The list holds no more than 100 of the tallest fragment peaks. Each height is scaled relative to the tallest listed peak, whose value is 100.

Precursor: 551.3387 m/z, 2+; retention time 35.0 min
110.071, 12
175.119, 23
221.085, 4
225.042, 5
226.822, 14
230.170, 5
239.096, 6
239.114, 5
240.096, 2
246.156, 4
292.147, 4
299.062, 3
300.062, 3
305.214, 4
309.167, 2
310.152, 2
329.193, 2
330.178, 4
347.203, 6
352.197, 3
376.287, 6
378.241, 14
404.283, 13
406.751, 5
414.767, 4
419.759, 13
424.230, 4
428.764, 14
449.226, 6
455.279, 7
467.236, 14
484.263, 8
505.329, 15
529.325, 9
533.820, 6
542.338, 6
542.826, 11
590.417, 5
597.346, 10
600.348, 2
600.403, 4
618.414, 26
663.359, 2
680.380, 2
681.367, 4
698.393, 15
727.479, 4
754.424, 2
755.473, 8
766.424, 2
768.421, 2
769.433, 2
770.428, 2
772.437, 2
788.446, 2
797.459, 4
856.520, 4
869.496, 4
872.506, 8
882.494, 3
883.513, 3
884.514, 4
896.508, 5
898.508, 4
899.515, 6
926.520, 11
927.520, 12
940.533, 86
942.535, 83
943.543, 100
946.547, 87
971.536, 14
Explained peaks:
| m/z | ion |
|---|---|
| 618.414 | b3 |
| 175.119 | y1 |
| 505.329 | b2 |
| 698.393 | y6 |
| 467.236 | y4-NH3 |
| 428.764 | b5++ |
| 378.241 | b4++ |
| 419.759 | b5-H2O++ |
| 404.283 | b1 |
| 110.071 | imm. H |
| 542.826 | precursor-NH3++ |
| 597.346 | y5 |
| 484.263 | y4 |
| 755.473 | b4 |
| 455.279 | b6-H2O++ |
| 542.338 | precursor-H2O++ |
| 376.287 | a1 |
| 347.203 | y3 |
| 590.417 | a3 |
| 600.403 | b3-H2O |
| 246.156 | y2 |
| 727.479 | a4 |
| 856.520 | b5 |
| 681.367 | y6-NH3 |
| 330.178 | y3-NH3 |
| 305.214 | intact tag |
| 352.197 | int TIH |
| 329.193 | y3-H2O |
| 680.380 | y6-H2O |
| 310.152 | int HTA |
Plausible peptides:
* (+304.21)-VTIHTAR (99%)
Modified residues: a TMTpro tag on the N-terminus; Molecular formula: C42[13C]7H85N13[15N]2O13; Mass error: +0.1 ppm; Backbone bonds with an ion: 6 of 6; Residues the ladder does not order: none

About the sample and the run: The peptides come from proteins digested with trypsin. Instrument | Orbitrap Fusion Lumos.